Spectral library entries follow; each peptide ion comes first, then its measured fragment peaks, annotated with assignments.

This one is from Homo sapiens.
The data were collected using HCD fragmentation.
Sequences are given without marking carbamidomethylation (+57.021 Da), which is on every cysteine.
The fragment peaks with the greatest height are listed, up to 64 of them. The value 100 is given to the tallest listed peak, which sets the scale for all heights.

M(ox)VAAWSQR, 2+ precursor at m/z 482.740
110.0965	3
111.0390	2
111.0444	20
124.0227	2
126.1985	2
127.0866	2
129.0549	15
129.1022	3
132.0813	2
138.0925	2
141.3476	2
148.0429	2
153.5639	2
155.1178	30
159.0914	5 immonium W
175.1189	11 y1
183.1137	2 b2-CH4SO
216.0962	3 int. SQ
219.1160	84 a2
226.1184	5
236.1391	2
247.1111	21 b2
253.1410	4
254.1499	11 b3-CH4SO
272.1721	4
272.9438	2
286.1508	3 y2-NH3
297.2426	3
300.1377	3 b3-H2O
301.5021	3
318.1484	25 b3
325.1872	4 b4-CH4SO
335.9470	3
373.1828	5 y3-NH3
390.2111	25 y3
414.2118	19
427.4302	3
451.2403	3
497.4765	3
576.2883	37 y4
619.7704	3
647.3262	56 y5
718.3616	100 y6
827.4160	21
Reliability: 90%

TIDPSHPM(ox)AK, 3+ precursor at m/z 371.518
101.0705	9
110.0710	23 immonium H
129.1020	10 y1-H2O
130.0865	3 y1-NH3
136.0758	4
142.1225	4
143.1178	6
147.1127	5 y1
157.0968	4 int. PS-CO
157.1338	2
167.0808	3 int. PS-H2O
169.1329	7
175.1189	5
185.0923	17 int. PS
187.1439	100 a2
197.1037	2 int. SH-CO
197.1282	4 b2-H2O
201.1232	5 y2-NH3
202.1196	2
213.0871	6 int. DP
215.1387	6 b2
218.1505	4 y2
225.0992	5 int. SH
229.1182	4 int. ID
239.1138	3
245.0966	4 int. PM(ox)
282.1071	3 int. DPS-H2O
285.0099	10
300.1197	2 int. DPS
300.1507	8 y5(2+)
322.1513	3 int. PSH
343.6688	5 y6(2+)
350.1493	3
355.0695	24
360.1951	12 y7-CH4SO(2+)
383.1915	4 y7-H2O(2+)
384.7130	3
386.6664	2
392.1946	33 y7(2+)
398.2382	10 y4-CH4SO
409.1893	5
417.7104	7 y8-CH4SO(2+)
419.1717	2
435.2366	2
437.1818	3
449.7072	24 y8(2+)
459.2681	3
462.2383	35 y4
482.2395	3
490.2611	4
491.2540	3
518.2753	3
534.2346	2
535.2971	4 y5-CH4SO
566.2429	2 int. PSHPM(ox)
581.2947	4
599.2964	9 y5
609.2921	2
622.3369	4
626.3828	2
631.3564	5
686.3287	12 y6
768.4155	2
783.3891	6 y7
Reliability: 99%